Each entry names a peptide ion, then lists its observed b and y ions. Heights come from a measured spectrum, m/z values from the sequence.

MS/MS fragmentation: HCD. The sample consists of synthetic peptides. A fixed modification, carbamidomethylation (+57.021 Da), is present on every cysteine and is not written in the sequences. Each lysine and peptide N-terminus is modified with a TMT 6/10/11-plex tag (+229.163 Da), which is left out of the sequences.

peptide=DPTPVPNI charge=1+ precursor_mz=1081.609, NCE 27
[
343.198; 2200 = y(3)
345.197; 2300 = b(1)
442.250; 200 = b(2)
539.319; 1100 = y(5)
543.298; 3701 = b(3)
640.366; 200 = y(6)
737.419; 2000 = y(7)
739.419; 10000 = b(5)
836.472; 100 = b(6)
950.514; 700 = b(7)
]

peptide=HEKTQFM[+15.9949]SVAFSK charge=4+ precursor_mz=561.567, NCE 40
[
184.118; 200 = b(1)^2+
285.181; 400 = b(3)^3+
305.692; 400 = y(3)^2+
318.864; 500 = b(4)^3+
361.550; 2700 = b(5)^3+
367.229; 1000 = b(1)
376.276; 5498 = y(1)
410.573; 2300 = b(6)^3+
427.268; 1899 = b(3)^2+
459.585; 1100 = b(7)^3+
463.308; 8501 = y(2)
477.792; 2500 = b(4)^2+
488.595; 300 = b(8)^3+
496.272; 900 = b(2)
541.822; 10000 = b(5)^2+
610.376; 6299 = y(3)
615.356; 6401 = b(6)^2+
681.413; 8198 = y(4)
688.873; 2000 = b(7)^2+
732.389; 1300 = b(8)^2+
780.482; 300 = y(5)
867.514; 600 = y(6)
]

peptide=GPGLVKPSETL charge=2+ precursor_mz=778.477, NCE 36
[
132.102; 200 = y(1)
233.150; 300 = y(2)
287.192; 5000 = b(1)
384.244; 300 = b(2)
441.266; 1500 = b(3)
505.842; 10000 = b(6)^2+
546.277; 1600 = y(5)
554.350; 4500 = b(4)
597.884; 1899 = b(8)^2+
635.384; 700 = y(10)^2+
653.418; 4900 = b(5)
662.405; 6802 = b(9)^2+
712.929; 2900 = b(10)^2+
903.535; 3401 = y(6)
1002.603; 1300 = y(7)
1010.676; 1100 = b(6)
1115.687; 300 = y(8)
1172.709; 300 = y(9)
1269.762; 1500 = y(10)
]

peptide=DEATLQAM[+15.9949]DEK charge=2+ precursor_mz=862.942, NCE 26
[
376.276; 3333 = y(1)
505.318; 10000 = y(2)
545.277; 3333 = b(3)
646.325; 3333 = b(4)
759.409; 3333 = b(5)
887.467; 3333 = b(6)
1220.567; 6665 = b(9)
]

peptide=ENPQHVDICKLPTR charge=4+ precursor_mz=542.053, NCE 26
[
175.119; 769 = y(1)
359.213; 513 = b(1)
373.219; 256 = y(3)
418.217; 6152 = b(5)^2+
467.751; 2820 = b(6)^2+
473.256; 4614 = b(2)
489.948; 4871 = y(10)^3+
502.300; 513 = y(6)^2+
525.264; 1538 = b(7)^2+
558.842; 2307 = y(7)^2+
560.636; 513 = b(10)^3+
564.985; 1538 = y(12)^3+
581.806; 256 = b(8)^2+
598.331; 1282 = b(11)^3+
603.000; 513 = y(13)^3+
616.355; 10000 = y(8)^2+
664.364; 769 = b(13)^3+
665.889; 9487 = y(9)^2+
698.367; 5127 = b(4)
734.419; 9741 = y(10)^2+
]

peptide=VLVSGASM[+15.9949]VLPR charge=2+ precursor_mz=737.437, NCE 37
[
175.119; 1300 = y(1)
272.172; 2900 = y(2)
329.239; 10000 = b(1)
385.256; 1000 = y(3)
442.323; 7598 = b(2)
484.324; 900 = y(4)
541.391; 3799 = b(3)
628.423; 1700 = b(4)
685.445; 1700 = b(5)
718.392; 100 = y(6)
756.482; 2300 = b(6)
843.514; 2000 = b(7)
846.450; 300 = y(8)
933.482; 1100 = y(9)
990.549; 1000 = b(8)
1032.551; 800 = y(10)
1089.618; 700 = b(9)
1145.635; 1300 = y(11)
1202.702; 300 = b(10)
]

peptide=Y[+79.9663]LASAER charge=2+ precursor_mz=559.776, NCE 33
[
175.119; 10000 = y(1)
304.162; 1100 = y(2)
375.199; 1200 = y(3)
462.231; 700 = y(4)
473.200; 1000 = b(1)
533.268; 800 = y(5)
586.284; 800 = b(2)
646.352; 1000 = y(6)
657.321; 2000 = b(3)
744.353; 1700 = b(4)
815.390; 2300 = b(5)
944.433; 5498 = b(6)
]

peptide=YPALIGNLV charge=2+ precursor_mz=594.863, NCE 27
[
118.086; 100 = y(1)
231.170; 1500 = y(2)
345.213; 200 = y(3)
393.234; 600 = b(1)
402.235; 200 = y(4)
515.319; 500 = y(5)
561.323; 1500 = b(3)
674.407; 10000 = b(4)
787.492; 4500 = b(5)
844.513; 2900 = b(6)
958.556; 6802 = b(7)
]